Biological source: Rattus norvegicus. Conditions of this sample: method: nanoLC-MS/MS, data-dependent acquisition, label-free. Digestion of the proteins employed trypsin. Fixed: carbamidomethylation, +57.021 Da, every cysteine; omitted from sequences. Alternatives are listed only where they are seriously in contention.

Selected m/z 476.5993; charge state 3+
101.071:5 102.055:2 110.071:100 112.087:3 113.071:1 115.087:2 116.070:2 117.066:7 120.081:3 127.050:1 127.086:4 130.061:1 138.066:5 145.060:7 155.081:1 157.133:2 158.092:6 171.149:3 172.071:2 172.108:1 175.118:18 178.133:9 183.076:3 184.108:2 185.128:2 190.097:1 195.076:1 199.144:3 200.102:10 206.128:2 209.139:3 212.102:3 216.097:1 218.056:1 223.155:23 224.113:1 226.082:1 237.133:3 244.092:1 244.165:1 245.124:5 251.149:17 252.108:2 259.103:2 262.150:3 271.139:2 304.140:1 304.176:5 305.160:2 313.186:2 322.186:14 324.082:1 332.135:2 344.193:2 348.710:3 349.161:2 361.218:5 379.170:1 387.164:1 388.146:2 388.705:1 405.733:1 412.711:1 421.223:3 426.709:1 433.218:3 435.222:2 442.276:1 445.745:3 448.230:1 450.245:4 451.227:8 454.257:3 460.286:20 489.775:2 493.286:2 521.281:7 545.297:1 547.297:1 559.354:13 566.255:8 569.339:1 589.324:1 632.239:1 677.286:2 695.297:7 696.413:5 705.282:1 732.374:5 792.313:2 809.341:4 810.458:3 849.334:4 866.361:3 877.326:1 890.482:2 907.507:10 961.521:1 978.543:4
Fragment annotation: none
Proposed peptide: unidentified